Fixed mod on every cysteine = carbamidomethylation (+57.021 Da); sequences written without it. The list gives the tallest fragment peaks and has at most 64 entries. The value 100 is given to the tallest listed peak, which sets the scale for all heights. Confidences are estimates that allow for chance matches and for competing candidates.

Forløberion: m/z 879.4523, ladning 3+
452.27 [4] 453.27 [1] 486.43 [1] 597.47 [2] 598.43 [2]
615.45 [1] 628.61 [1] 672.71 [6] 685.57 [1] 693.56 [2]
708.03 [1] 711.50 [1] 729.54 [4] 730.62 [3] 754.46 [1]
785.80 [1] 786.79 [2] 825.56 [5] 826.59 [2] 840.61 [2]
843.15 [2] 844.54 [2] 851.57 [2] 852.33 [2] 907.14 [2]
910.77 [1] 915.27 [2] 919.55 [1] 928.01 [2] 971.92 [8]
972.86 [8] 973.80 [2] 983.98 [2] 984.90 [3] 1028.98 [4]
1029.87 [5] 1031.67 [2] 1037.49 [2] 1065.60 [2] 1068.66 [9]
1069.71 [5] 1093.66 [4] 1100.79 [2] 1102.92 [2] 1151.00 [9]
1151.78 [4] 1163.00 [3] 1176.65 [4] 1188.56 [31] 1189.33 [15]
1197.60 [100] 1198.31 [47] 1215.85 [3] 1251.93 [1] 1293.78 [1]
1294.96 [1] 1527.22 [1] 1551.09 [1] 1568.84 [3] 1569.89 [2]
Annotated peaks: 729.54 (y7) | 1068.66 (y10) | 1215.85 (y11) | 972.86 (y17++) | 1151.00 (y20++) | 452.27 (b3) | 1065.60 (b8) | 1568.84 (b12) | 597.47 (y5-H2O) | 840.61 (y8-H2O) | 1188.56 (b20-H2O++) | 453.27 (b3 13C) | 1069.71 (y10 13C) | 1569.89 (b12 13C)
Candidate sequences:
* (ac)-FFDLQMQLLDKFPIEGGQKDPK 0.85
* something else 0.15
Elemental formula: C122H186N28O35S; Calculated monoisotopic mass: 2635.3356 Da; Precursor mass error: -0.2 ppm; Explained intensity: 24%; Taxon: Homo sapiens

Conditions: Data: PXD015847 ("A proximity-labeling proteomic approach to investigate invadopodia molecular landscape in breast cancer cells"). The sample material stems from Homo sapiens. Sample conditions: strain: MDA-MB-231; material: cells; extract: avidin pulldown of biotinylated proteins. Protease: trypsin. Measurements were performed with LTQ Orbitrap Velos as the instrument. The fragment scans are low resolution (about ±0.5 m/z).